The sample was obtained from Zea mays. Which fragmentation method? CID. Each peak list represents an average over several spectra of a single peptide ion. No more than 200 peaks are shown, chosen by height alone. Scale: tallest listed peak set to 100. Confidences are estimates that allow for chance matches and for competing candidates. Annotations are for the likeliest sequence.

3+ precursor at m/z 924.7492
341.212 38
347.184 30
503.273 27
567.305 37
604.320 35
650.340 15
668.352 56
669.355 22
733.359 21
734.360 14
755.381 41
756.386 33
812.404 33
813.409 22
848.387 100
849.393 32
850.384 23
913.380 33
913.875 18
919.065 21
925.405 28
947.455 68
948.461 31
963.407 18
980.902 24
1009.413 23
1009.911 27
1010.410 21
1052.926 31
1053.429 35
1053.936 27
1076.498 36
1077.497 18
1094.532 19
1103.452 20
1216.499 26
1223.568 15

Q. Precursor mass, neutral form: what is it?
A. Evaluating 3 × (m/z − 1.00728) gives 2771.226 Da.

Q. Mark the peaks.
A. 347.18 = y3 +EAK | 503.27 = y5 +GV | 604.32 = y6 +T | 733.36 = y7 +E | 848.39 = y8 +D | 947.46 = y9 +V | 1076.50 = y10 +E | 980.90 = y18^2 | 1009.41 = y19^2 +G | 1052.93 = y20^2 +S | 1103.45 = y21^2 +T | 1216.50 = y23^2 +PE | 341.21 = b3 +ILN | 567.31 = b5 +PE | 668.35 = b6 +T | 755.38 = b7 +S | 812.40 = b8 +G | 1094.53 = b11 +PGQ | 1223.57 = b12 +E | 650.34 = b6-H2O | 919.07 = parent-NH3^3 | 669.36 = b6 13C | 734.36 = y7 13C | 756.39 = b7 13C | 813.41 = b8 13C | 849.39 = y8 13C | 850.38 = y8 13C2 | 948.46 = y9 13C | 1009.91 = y19^2 13C | 1010.41 = y19^2 13C2 | 1053.43 = y20^2 13C | 1053.94 = y20^2 13C2 | 1077.50 = y10 13C

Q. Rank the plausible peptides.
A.
* ILNPETSGPGQEDNDEEVDETGVEAK - almost certain, 99%

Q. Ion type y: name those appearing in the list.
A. y3, y5, y6, y7, y8, y9, y10, y18, y19, y20, y21 and y23.

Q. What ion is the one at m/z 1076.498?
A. At m/z 1076.498 the ion is y10, which denotes the last 10 residues (EVDETGVEAK), charge 1+.

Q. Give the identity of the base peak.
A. Peak at m/z 848.387, assigned y8: the last 8 residues (DETGVEAK), charge 1+.

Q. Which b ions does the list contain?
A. b3, b5, b6, b7, b8, b11 and b12.